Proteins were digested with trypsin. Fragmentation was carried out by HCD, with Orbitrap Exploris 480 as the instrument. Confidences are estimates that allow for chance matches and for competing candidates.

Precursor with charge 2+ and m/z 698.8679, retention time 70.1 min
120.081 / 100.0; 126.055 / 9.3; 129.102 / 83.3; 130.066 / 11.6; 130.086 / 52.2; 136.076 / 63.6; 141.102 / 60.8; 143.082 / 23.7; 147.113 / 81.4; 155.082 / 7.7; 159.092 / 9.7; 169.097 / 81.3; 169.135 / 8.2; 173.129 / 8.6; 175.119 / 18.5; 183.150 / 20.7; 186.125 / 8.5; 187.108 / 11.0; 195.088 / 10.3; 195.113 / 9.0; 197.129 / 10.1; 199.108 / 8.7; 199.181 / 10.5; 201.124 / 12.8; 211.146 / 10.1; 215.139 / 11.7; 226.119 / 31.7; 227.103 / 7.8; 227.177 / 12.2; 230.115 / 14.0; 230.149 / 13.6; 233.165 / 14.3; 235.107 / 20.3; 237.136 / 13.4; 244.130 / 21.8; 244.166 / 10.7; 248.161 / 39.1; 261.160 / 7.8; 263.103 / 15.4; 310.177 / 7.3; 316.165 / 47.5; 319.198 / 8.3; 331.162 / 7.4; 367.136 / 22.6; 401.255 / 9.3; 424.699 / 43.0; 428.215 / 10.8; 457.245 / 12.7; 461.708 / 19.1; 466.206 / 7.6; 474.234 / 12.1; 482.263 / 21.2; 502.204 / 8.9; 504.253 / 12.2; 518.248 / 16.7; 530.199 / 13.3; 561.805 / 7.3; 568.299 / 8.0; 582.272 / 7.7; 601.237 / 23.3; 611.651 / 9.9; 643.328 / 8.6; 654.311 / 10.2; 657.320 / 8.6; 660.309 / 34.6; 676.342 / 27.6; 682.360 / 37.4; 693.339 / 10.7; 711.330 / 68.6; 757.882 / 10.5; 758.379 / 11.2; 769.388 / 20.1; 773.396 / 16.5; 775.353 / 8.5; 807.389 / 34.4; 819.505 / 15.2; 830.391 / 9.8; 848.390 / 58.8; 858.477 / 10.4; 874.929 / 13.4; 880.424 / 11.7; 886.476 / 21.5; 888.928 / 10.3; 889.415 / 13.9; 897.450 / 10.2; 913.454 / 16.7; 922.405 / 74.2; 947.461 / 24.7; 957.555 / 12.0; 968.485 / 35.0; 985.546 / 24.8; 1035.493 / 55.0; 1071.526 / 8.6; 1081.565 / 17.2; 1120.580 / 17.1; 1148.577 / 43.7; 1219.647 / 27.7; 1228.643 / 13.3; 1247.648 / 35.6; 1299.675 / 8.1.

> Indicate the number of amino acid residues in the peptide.
It has 12 residues.

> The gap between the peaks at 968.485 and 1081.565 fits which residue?
The spacing of 113.080 matches leucine or isoleucine (L/I), whose residue mass is 113.084.

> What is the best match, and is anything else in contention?
#1 PAFLAQSPQFYK (0.99)

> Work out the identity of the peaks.
m/z 147.113: y1 +K
m/z 310.177: y2 +Y
m/z 457.245: y3 +F
m/z 682.360: y5 +PQ
m/z 769.388: y6 +S
m/z 897.450: y7 +Q
m/z 968.485: y8 +A
m/z 1081.565: y9 +L
m/z 1228.643: y10 +F
m/z 1299.675: y11 +A
m/z 169.097: b2 +PA
m/z 316.165: b3 +F
m/z 129.102: y1-18
m/z 130.086: y1-17
m/z 880.424: y7-17
m/z 141.102: a2
m/z 120.081: imm(F)
m/z 136.076: imm(Y)

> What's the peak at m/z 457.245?
m/z 457.245, ion y3, the last 3 residues (FYK), charge 1+.

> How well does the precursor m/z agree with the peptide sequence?
The error is +1.8 ppm relative to the theoretical m/z of 698.8666.

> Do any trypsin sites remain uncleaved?
Zero missed sites.

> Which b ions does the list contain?
b2 and b3.